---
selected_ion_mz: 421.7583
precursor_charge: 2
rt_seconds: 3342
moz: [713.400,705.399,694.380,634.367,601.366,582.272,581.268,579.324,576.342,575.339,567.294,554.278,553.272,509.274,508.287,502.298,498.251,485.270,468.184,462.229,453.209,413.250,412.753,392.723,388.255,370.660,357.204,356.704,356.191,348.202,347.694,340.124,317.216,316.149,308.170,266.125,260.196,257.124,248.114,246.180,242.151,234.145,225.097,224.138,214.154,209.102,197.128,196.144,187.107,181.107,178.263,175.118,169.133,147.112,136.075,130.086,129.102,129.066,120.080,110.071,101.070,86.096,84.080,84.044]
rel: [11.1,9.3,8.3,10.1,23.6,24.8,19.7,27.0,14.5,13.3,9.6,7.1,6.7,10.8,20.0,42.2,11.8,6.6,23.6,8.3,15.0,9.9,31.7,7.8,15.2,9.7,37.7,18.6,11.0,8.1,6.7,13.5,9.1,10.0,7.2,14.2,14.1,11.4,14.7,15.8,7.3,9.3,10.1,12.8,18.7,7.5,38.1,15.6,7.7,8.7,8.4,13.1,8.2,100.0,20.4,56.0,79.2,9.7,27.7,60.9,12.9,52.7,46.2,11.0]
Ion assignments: y1 +K (147.112), y2 +V (246.180), y3 +A (317.216), y4 +A (388.255), y5 +N (502.298), y6 +V (601.366), b2 +QL (242.151), y1-18 (129.102), y1-17 (130.086), y5-17 (485.270), b2-18 (224.138), b5-18 (508.287), b5-17 (509.274), b6-18 (579.324), a1 (101.070), a2 (214.154), prec-18^2 (412.753), prec-17^2 (413.250), internal NAA (257.124), internal VNAA (356.191), Q-17 immonium (84.044), K-17 immonium (84.080), L/I immonium (86.096)
Best candidate: QLVNAAVK
Confidence: 99%
Modified residues: none | Error: -0.1 ppm | Explained intensity: 51% | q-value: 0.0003 | Measured neutral mass: 841.502 Da

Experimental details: Yeast (Saccharomyces cerevisiae) strains expressing HA-tagged Tom40 or a Tom40-18 variant were compared with a pdr5-deletion strain carrying the empty p426-ADH vector, four replicates each. The design likely probes proteins associated with the mitochondrial outer membrane translocase Tom40. Experimental condition: organism: Saccharomyces cerevisiae. For digestion, trypsin was used. Fragmentation type: HCD.